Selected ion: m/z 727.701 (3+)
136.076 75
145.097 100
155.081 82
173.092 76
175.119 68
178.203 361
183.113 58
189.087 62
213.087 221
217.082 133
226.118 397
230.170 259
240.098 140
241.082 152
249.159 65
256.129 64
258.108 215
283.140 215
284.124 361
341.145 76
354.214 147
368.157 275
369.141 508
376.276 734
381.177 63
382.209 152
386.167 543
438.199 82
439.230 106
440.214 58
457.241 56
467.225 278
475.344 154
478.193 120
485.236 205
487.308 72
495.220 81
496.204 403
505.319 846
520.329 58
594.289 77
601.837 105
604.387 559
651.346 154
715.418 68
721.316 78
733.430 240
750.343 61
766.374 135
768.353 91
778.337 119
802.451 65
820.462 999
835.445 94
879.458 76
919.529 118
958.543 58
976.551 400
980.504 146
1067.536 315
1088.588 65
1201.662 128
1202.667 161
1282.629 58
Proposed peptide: QEQVPGEPDPQGVSEVEK[TMT6plex] (confidence 99%)
Mods: a TMT 6/10/11-plex tag on K18
Elemental formula: C90[13C]4H150N23[15N]O35
Theoretical neutral mass: 2180.0800 Da
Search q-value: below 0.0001
Taxon: Mus musculus
Observed mass: 2180.081 Da
Annotation:
136.076 75 unassigned
145.097 100 unassigned
155.081 82 int. PG
173.092 76 unassigned
175.119 68 unassigned
178.203 361 unassigned
183.113 58 unassigned
189.087 62 int. SE-CO
213.087 221 int. PD
217.082 133 int. SE
226.118 397 int. PQ
230.170 259 intact tag
240.098 140 b2-H2O+
241.082 152 b2-NH3+
249.159 65 unassigned
256.129 64 unassigned
258.108 215 b2+
283.140 215 int. PQG
284.124 361 int. PGE
341.145 76 int. DPQ
354.214 147 unassigned
368.157 275 b3-H2O+
369.141 508 b3-NH3+
376.276 734 y1+
381.177 63 int. PGEP
382.209 152 int. QVPG
386.167 543 b3+
438.199 82 int. PDPQ
439.230 106 unassigned
440.214 58 unassigned
457.241 56 a4+
467.225 278 b4-H2O+
475.344 154 unassigned
478.193 120 unassigned
485.236 205 b4+
487.308 72 y2-H2O+
495.220 81 int. PDPQG
496.204 403 int. PGEPD
505.319 846 y2+
520.329 58 unassigned
594.289 77 int. PDPQGV
601.837 105 unassigned
604.387 559 y3+
651.346 154 unassigned
715.418 68 y4-H2O+
721.316 78 unassigned
733.430 240 y4+
750.343 61 b7-H2O+
766.374 135 unassigned
768.353 91 b7+
778.337 119 unassigned
802.451 65 y5-H2O+
820.462 999 y5+
835.445 94 unassigned
879.458 76 unassigned
919.529 118 y6+
958.543 58 y7-H2O+
976.551 400 y7+
980.504 146 unassigned
1067.536 315 unassigned
1088.588 65 unassigned
1201.662 128 y9+
1202.667 161 y9+ M+1
1282.629 58 unassigned

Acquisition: Sample origin: Mus musculus. Experimental condition: run type: fraction series; material: liver; genotype: Hlcs floxed; time: 24 h fasted; tmt mix: eGFP-injected control and iCre-injected Hlcs liver knockout; fraction: 20. Proteolysis was carried out with trypsin. Fragmentation by HCD; spectra measured on Orbitrap Fusion Lumos.